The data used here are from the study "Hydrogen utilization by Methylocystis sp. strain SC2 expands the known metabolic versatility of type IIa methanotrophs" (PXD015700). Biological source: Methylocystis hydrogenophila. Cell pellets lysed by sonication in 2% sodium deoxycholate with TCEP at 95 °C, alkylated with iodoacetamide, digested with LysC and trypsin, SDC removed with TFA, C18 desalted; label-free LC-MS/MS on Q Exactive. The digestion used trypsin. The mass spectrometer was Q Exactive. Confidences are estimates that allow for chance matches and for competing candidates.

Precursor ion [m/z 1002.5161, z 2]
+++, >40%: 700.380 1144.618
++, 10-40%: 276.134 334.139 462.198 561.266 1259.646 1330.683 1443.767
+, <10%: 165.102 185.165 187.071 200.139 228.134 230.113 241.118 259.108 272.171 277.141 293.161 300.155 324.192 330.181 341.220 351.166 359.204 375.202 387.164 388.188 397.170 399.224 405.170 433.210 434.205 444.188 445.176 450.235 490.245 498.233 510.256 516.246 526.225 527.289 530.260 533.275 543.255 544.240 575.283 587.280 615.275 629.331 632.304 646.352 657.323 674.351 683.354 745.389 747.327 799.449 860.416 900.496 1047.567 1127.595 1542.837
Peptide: none found